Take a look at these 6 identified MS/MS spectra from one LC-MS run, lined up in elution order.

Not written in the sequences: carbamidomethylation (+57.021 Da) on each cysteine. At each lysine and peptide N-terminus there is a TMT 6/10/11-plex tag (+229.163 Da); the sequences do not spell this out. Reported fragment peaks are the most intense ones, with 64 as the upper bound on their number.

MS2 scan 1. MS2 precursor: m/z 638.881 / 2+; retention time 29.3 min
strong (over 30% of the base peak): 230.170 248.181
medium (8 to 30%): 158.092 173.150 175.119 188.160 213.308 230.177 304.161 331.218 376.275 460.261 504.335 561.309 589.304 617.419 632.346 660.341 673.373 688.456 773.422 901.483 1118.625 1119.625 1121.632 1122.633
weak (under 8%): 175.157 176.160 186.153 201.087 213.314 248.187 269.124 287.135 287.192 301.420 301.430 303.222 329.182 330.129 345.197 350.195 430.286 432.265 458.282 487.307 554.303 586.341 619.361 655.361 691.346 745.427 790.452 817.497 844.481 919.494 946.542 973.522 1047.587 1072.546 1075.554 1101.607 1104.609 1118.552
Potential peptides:
1. TEEALQK | 0.99
Peaks accounted for: 230.170 = cleaved tag | 376.275 = y1 | 589.304 = b3 | 660.341 = b4 | 504.335 = y2 | 773.422 = b5 | 331.218 = b1 | 460.261 = b2 | 617.419 = y3 | 561.309 = a3 | 632.346 = a4 | 688.456 = y4 | 901.483 = b6 | 303.222 = a1 | 487.307 = y2-NH3 | 745.427 = a5 | 817.497 = y5 | 432.265 = a2 | 946.542 = y6 | 330.129 = int EEA

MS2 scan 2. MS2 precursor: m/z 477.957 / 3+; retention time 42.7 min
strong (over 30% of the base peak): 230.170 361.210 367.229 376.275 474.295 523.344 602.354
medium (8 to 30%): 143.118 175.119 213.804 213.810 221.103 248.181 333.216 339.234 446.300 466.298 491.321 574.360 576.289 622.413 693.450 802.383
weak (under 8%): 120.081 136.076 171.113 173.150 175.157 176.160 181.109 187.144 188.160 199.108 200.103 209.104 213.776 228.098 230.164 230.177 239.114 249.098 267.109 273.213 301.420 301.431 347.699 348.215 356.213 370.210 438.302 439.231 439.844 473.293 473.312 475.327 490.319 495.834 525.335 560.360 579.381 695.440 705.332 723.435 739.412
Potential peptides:
1. MIQHAVFK | 0.99
Peaks accounted for: 602.354 = b3 | 230.170 = cleaved tag | 474.295 = b2 | 361.210 = b1 | 523.344 = y2 | 376.275 = y1 | 622.413 = y3 | 574.360 = a3 | 693.450 = y4 | 333.216 = a1 | 446.300 = a2 | 143.118 = int AV-CO | 209.104 = int HA | 120.081 = imm(F) | 370.210 = b4(2+) | 181.109 = int HA-CO | 171.113 = int AV | 739.412 = b4
Probable second peptide in the scan: HVLSGTLGIPEHTYR, 4+, precursor 478.02. Ions: 175.119 = y1 | 439.231 = y3 | 466.298 = b2 | 576.289 = y4 | 579.381 = b3 | 705.332 = y5 | 723.435 = b5 | 802.383 = y6

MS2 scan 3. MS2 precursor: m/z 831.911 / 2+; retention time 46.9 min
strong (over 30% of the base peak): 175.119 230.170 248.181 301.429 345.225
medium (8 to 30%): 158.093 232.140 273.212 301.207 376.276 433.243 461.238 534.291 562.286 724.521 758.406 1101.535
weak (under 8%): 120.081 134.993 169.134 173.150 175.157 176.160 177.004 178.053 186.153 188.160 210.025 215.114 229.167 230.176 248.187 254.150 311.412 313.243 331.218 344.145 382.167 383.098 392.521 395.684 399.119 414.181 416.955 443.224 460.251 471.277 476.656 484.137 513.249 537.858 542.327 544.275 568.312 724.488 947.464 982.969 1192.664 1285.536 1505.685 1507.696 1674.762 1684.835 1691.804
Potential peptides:
1. ACTPVGCVEDLGR | 0.99
Peaks accounted for: 230.170 = cleaved tag | 345.225 = y3 | 175.119 = y1 | 273.212 = a1 | 461.238 = b2 | 562.286 = b3 | 158.093 = y1-NH3 | 433.243 = a2 | 301.207 = b1 | 758.406 = b5 | 1101.535 = y10 | 534.291 = a3 | 232.140 = y2 | 460.251 = y4 | 215.114 = y2-NH3 | 513.249 = int PVGCV | 414.181 = int PVGC | 544.275 = b3-H2O | 443.224 = b2-H2O | 344.145 = int VED | 254.150 = int PVG

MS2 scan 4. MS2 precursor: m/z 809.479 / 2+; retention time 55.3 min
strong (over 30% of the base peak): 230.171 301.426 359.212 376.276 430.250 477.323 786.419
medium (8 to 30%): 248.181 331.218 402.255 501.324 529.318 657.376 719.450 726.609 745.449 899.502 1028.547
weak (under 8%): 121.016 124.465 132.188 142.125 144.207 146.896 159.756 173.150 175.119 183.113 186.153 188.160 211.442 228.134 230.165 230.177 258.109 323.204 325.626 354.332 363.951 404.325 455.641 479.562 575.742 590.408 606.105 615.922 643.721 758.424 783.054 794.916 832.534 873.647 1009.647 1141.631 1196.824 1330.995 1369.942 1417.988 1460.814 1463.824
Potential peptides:
1. EAVQELEITK | 0.99
Peaks accounted for: 230.171 = cleaved tag | 430.250 = b2 | 359.212 = b1 | 376.276 = y1 | 786.419 = b5 | 477.323 = y2 | 529.318 = b3 | 657.376 = b4 | 331.218 = a1 | 1028.547 = b7 | 402.255 = a2 | 899.502 = b6 | 501.324 = a3 | 719.450 = y4 | 590.408 = y3 | 832.534 = y5 | 758.424 = a5 | 1141.631 = b8 | 258.109 = int QE | 228.134 = int VQ

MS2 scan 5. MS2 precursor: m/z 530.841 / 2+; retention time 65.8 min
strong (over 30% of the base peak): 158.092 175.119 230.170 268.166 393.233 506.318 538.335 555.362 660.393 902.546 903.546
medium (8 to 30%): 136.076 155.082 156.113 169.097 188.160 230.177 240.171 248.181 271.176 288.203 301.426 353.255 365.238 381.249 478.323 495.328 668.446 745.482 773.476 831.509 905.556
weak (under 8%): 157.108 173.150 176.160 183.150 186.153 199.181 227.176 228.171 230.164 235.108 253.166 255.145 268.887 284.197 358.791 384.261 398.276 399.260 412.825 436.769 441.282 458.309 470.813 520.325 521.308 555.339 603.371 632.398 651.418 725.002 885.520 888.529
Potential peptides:
1. YLPGLLR | 0.99
Peaks accounted for: 175.119 = y1 | 230.170 = cleaved tag | 506.318 = b2 | 393.233 = b1 | 660.393 = b4 | 268.166 = int LPG | 555.362 = y5 | 538.335 = y5-NH3 | 158.092 = y1-NH3 | 155.082 = int PG | 365.238 = a1 | 745.482 = a5 | 381.249 = int LPGL | 271.176 = y2-NH3 | 478.323 = a2 | 773.476 = b5 | 668.446 = y6 | 136.076 = imm(Y) | 288.203 = y2 | 651.418 = y6-NH3 | 384.261 = y3-NH3 | 199.181 = int LL-CO | 632.398 = a4 | 157.108 = y1-H2O | 227.176 = int LL | 458.309 = y4 | 441.282 = y4-NH3 | 603.371 = b3 | 284.197 = int GLL

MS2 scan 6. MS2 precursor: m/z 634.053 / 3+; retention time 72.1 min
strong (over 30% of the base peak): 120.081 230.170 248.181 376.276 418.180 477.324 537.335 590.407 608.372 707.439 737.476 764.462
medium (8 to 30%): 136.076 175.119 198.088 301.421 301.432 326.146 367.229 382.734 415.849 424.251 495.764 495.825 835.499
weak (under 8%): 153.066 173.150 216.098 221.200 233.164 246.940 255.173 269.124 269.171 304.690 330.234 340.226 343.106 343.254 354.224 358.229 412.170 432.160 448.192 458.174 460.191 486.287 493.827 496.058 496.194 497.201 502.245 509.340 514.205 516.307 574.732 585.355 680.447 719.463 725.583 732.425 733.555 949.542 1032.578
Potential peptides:
1. HGLAVGANTIFLTK | 0.99
Peaks accounted for: 230.170 = cleaved tag | 608.372 = b4 | 477.324 = y2 | 537.335 = b3 | 120.081 = imm(F) | 737.476 = y4 | 376.276 = y1 | 707.439 = b5 | 764.462 = b6 | 590.407 = y3 | 198.088 = int NT-H2O | 367.229 = b1 | 424.251 = b2 | 382.734 = b6(2+) | 835.499 = b7 | 304.690 = b4(2+) | 216.098 = int NT | 269.171 = b3(2+) | 1032.578 = b9-H2O | 949.542 = b8 | 509.340 = a3 | 354.224 = b5(2+) | 719.463 = y4-H2O

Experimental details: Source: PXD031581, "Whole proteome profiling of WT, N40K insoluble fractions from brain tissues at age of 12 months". organism=Mus musculus. Experimental condition: run type: fraction series; material: hippocampus; time: 12 months of age; extract: RIPA-insoluble fraction (8 M urea, 2% SDS); tmt mix: wild type and N40K transgenic; fraction: 32. The protease used was trypsin. Acquisition: HCD on Q Exactive HF.